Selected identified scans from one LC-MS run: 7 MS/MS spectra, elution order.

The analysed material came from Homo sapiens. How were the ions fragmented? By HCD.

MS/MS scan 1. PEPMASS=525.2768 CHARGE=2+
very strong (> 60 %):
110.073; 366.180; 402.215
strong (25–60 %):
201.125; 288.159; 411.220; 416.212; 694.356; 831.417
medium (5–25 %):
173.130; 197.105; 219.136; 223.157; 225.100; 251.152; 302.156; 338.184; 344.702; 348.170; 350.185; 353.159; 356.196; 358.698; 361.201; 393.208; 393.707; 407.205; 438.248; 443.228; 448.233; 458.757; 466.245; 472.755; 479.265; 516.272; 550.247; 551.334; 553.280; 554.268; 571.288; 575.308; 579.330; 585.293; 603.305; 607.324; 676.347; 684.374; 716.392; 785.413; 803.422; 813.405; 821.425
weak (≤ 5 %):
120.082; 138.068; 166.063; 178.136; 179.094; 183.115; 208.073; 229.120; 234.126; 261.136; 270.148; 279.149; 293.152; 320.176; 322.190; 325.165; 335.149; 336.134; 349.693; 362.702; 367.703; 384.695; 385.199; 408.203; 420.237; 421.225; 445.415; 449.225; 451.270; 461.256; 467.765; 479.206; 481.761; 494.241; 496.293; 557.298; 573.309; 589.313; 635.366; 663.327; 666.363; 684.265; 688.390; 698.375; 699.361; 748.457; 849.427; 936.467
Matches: {"DLHIQSHIS": "very high, 99%"}
Elemental formula: C45H72N14O15
Fragment matches: immonium H 110.073, SH-CO internal 197.105, a2 201.125, y2 219.136, LH-CO internal 223.157, SH internal 225.100, b2 229.120, LH internal 251.152, QSH-H2O internal 335.149, a3 338.184, b3-H2O 348.170, QSH internal 353.159, y3 356.196, b3 366.180, y7-H2O++ 402.215, b7-H2O++ 407.205, y7++ 411.220, b7++ 416.212, y4 443.228, a4 451.270, y8-H2O++ 458.757, b4-H2O 461.256, HIQS internal 466.245, y8++ 467.765, b8++ 472.755, b4 479.265, precursor-H2O++ 516.272, y5-H2O 553.280, y5 571.288, a5 579.330, b5-H2O 589.313, b5 607.324, y6-H2O 666.363, b6-H2O 676.347, y6 684.374, b6 694.356, y7-H2O 803.422, b7-H2O 813.405, y7 821.425, b7 831.417

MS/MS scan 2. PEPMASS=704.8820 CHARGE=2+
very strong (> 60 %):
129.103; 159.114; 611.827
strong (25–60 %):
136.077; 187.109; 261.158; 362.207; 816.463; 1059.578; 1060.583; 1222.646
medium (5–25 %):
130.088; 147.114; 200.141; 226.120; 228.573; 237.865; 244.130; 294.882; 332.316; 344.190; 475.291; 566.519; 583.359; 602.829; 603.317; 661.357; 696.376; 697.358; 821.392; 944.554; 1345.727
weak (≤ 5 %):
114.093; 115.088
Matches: {"SVYDKNNLLTNK": "very high, 99%"}
Elemental formula: C61H101N17O21
Fragment matches: y1-H2O 129.103, y1-NH3 130.088, immonium Y 136.077, y1 147.114, a2 159.114, b2 187.109, y2-NH3 244.130, y2 261.158, y3-H2O 344.190, y3 362.207, y4 475.291, y10-H2O++ 602.829, y10-NH3++ 603.317, y10++ 611.827, y11++ 661.357, precursor-NH3++ 696.376, y7 816.463, b7 821.392, y8 944.554, y9 1059.578, y9 iso1 1060.583, y10 1222.646

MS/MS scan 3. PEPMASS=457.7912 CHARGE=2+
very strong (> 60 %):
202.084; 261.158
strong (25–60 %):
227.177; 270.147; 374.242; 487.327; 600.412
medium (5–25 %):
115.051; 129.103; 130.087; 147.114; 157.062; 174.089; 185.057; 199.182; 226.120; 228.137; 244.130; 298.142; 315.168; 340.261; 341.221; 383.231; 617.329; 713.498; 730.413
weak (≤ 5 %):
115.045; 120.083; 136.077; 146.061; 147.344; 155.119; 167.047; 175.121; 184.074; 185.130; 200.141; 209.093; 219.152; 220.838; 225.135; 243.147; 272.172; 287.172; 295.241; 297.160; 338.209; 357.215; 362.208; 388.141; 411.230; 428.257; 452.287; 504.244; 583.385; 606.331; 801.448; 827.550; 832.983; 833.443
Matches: {"SNILLINK": "very high, 99%"}
Elemental formula: C41H75N11O12
Fragment matches: y1-H2O 129.103, y1-NH3 130.087, y1 147.114, a2 174.089, b2-H2O 184.074, b2-NH3 185.057, IL-CO internal 199.182, NI-CO internal 200.141, b2 202.084, IL internal 227.177, NI internal 228.137, y2-H2O 243.147, y2-NH3 244.130, y2 261.158, a3 287.172, b3-H2O 297.160, b3-NH3 298.142, b3 315.168, ILL internal 340.261, NIL internal 341.221, y3-NH3 357.215, y3 374.242, b4-NH3 411.230, b4 428.257, y4 487.327, y5-NH3 583.385, y5 600.412, y6 713.498

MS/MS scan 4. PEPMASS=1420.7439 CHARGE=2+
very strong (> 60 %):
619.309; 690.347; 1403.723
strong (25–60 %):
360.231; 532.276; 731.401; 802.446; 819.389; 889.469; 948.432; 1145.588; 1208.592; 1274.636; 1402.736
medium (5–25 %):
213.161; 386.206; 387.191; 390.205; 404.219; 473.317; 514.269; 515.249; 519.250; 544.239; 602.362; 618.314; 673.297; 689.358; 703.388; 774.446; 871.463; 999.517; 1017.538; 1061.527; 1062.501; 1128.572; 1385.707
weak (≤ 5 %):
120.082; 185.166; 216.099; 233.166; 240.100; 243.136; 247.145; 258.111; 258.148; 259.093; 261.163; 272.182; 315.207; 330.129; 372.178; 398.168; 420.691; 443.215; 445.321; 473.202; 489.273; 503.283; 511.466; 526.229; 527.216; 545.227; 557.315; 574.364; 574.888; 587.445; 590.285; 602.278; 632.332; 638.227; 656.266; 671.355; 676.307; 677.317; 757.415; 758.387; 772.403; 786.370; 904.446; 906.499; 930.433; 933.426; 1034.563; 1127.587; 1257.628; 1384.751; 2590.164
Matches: {"(ac)-LRDHLLGVSDSGKIVFLEEASQQEK": "high, 90%"}
Elemental formula: C124H202N34O42
Fragment matches: immonium F 120.082, IV-CO internal 185.166, IV internal 213.161, SQ internal 216.099, FL-CO internal 233.166, QE-H2O internal 240.100, LE internal 243.136, VF internal 247.145, QE internal 258.111, y2-H2O 258.148, EE internal 259.093, FL internal 261.163, EEA internal 330.129, IVF internal 360.231, LEE internal 372.178, y3-H2O 386.206, y3-NH3 387.191, FLE internal 390.205, y3 404.219, LEEA internal 443.215, SQQE internal 473.202, IVFL internal 473.317, VFLE internal 489.273, y4-H2O 514.269, y4-NH3 515.249, FLEE internal 519.250, y4 532.276, y5-NH3 602.278, y5 619.309, y6 690.347, y7 819.389, y8-H2O 930.433, y8 948.432, y9 1061.527, y10 1208.592, b13-NH3 1403.723

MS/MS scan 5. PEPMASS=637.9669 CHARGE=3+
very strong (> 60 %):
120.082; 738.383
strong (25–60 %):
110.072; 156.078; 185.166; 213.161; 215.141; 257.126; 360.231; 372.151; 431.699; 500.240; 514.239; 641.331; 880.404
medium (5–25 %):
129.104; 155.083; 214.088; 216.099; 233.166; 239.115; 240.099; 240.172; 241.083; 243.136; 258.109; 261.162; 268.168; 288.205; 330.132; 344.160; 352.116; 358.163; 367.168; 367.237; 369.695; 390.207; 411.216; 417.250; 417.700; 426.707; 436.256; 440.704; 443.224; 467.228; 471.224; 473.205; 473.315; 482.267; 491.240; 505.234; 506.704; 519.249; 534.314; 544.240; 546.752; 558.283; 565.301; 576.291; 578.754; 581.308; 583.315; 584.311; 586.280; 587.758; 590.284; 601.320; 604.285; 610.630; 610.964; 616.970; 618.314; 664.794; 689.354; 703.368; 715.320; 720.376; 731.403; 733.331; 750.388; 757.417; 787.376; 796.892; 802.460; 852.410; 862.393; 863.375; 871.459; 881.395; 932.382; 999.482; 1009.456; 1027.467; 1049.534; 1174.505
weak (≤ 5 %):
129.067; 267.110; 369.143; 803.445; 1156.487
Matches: {"ELSHHEFFM(ox)PGLVDTH": "very high, 99%"}
Elemental formula: C86H122N22O26S
Fragment matches: immonium H 110.072, immonium F 120.082, y2++ 129.067, PG internal 155.083, y1 156.078, LV-CO internal 185.166, LV internal 213.161, a2 215.141, y2-H2O 239.115, b2 243.136, y2 257.126, HE internal 267.110, PGL internal 268.168, b6-H2O++ 358.163, b6++ 367.168, PGLV internal 367.237, y7++ 369.695, y3 372.151, b7-H2O++ 431.699, b7++ 440.704, b4 467.228, y4 471.224, PGLVD internal 482.267, b8-H2O++ 505.234, b8++ 514.239, y10-CH4SO++ 558.283, a5 576.291, b9-H2O++ 578.754, PGLVDT internal 583.315, y5 584.311, b5-H2O 586.280, b9++ 587.758, y10++ 590.284, b5 604.285, y6 641.331, b11++ 664.794, b6-H2O 715.320, y7-H2O 720.376, b6 733.331, y7 738.383, a7 852.410, b7-H2O 862.393, b7 880.404, a8 999.482, b8-H2O 1009.456, b8 1027.467, b9-H2O 1156.487, b9 1174.505

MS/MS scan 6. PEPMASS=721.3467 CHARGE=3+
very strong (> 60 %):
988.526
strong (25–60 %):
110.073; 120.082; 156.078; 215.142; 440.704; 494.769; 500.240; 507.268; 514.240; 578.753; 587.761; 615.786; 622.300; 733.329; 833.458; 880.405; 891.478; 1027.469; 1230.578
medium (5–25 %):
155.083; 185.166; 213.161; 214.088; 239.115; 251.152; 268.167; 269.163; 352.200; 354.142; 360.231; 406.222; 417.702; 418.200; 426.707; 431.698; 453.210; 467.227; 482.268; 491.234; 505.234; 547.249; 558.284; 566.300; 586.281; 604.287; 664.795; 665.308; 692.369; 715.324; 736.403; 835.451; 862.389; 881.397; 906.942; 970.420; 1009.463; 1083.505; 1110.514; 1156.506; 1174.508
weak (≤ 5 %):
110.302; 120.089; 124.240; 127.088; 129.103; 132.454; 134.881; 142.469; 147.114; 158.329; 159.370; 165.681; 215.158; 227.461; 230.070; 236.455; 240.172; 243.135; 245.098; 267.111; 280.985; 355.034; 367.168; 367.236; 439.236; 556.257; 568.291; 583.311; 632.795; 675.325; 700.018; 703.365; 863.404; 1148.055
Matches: {"ELSHHEFFM(ox)PGLVDTHIH": "very high, 99%"}
Elemental formula: C98H140N26O28S
Fragment matches: immonium H 110.073, immonium F 120.082, PG-CO internal 127.088, PG internal 155.083, y1 156.078, LV-CO internal 185.166, LV internal 213.161, a2 215.142, TH internal 239.115, b2 243.135, M(ox)P internal 245.098, y2-H2O 251.152, HE internal 267.111, PGL internal 268.167, y2 269.163, THI internal 352.200, DTH internal 354.142, b6++ 367.168, PGLV internal 367.236, y3 406.222, b7-H2O++ 431.698, a4 439.236, b7++ 440.704, VDTH internal 453.210, b4 467.227, PGLVD internal 482.268, y9++ 494.769, b8-H2O++ 505.234, y4 507.268, b8++ 514.240, y10++ 568.291, b9-H2O++ 578.753, PGLVDT internal 583.311, b5-H2O 586.281, b9++ 587.761, b5 604.287, y5 622.300, b11++ 664.795, precursor-CH4SO+++ 700.018, y6-H2O 703.365, b6-H2O 715.324, b6 733.329, b7-H2O 862.389, b7 880.405, y8 891.478, y9 988.526, b8-H2O 1009.463, b8 1027.469, b9-CH4SO 1110.514, b9-H2O 1156.506, b9 1174.508

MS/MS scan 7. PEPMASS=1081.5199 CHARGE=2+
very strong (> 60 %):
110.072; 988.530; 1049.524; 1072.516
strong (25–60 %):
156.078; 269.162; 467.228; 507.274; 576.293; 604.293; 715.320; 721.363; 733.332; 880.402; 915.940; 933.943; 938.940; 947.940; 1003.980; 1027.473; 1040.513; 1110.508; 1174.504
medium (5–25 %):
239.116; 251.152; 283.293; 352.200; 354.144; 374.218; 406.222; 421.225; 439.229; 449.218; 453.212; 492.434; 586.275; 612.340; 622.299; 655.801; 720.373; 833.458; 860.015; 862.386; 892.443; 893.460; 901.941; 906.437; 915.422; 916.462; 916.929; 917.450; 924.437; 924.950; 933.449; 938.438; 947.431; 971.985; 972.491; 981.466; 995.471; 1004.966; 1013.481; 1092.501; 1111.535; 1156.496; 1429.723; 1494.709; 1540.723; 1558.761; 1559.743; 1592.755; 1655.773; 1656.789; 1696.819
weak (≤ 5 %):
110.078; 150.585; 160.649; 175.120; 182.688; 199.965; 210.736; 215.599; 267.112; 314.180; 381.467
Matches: {"ELSHHEFFM(ox)PGLVDTHIH": "very high, 99%"}
Elemental formula: C98H140N26O28S
Fragment matches: immonium H 110.072, y1 156.078, TH internal 239.116, y2-H2O 251.152, HE internal 267.112, y2 269.162, THI internal 352.200, DTH internal 354.144, y3 406.222, b4-H2O 449.218, VDTH internal 453.212, b4 467.228, y4 507.274, a5 576.293, b5-H2O 586.275, b5 604.293, y5 622.299, b6-H2O 715.320, y6 721.363, b6 733.332, b7-H2O 862.386, b7 880.402, y15++ 916.929, b16-H2O++ 938.438, b16++ 947.431, b16++ iso1 947.940, y9 988.530, b17++ 1003.980, b8 1027.473, precursor-CH4SO++ 1049.524, precursor-H2O++ 1072.516, b9-CH4SO 1110.508, b9-H2O 1156.496, b9 1174.504, y12 1429.723, b13 1540.723, y13 1558.761, b14 1655.773, b14 iso1 1656.789